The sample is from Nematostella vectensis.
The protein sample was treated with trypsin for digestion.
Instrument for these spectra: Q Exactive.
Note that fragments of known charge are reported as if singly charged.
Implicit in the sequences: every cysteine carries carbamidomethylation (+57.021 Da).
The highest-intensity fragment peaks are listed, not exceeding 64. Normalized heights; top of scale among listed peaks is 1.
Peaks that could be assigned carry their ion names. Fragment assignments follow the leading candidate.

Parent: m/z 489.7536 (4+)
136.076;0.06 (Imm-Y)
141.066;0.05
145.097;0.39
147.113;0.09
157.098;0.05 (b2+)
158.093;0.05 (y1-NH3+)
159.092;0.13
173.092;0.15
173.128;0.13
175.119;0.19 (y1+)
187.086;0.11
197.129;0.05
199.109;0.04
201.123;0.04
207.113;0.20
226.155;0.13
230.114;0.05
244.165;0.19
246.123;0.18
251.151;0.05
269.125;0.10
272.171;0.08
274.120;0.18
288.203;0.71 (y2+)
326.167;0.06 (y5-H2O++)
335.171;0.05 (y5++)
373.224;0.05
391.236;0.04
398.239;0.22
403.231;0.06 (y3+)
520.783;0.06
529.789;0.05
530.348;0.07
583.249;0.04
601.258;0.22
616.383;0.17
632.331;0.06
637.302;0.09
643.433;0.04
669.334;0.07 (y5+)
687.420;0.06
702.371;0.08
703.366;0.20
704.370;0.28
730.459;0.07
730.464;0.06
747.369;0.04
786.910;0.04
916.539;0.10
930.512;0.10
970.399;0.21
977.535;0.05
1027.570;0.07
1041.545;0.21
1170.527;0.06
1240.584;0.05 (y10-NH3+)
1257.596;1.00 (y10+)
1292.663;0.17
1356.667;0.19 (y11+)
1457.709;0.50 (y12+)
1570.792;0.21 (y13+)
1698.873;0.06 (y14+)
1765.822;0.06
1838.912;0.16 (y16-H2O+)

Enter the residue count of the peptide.
17 residues.

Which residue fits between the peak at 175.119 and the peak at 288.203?
The residue mass of leucine or isoleucine (L/I) is 113.084, which matches the gap of 113.084.

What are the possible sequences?
- VGTQLTVPYRGDEHDIR, probability 99%

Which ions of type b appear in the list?
b2.

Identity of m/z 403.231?
m/z 403.231 represents y3+, namely the last 3 residues (DIR), charge 1+.

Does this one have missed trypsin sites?
It contains 1, located after R10.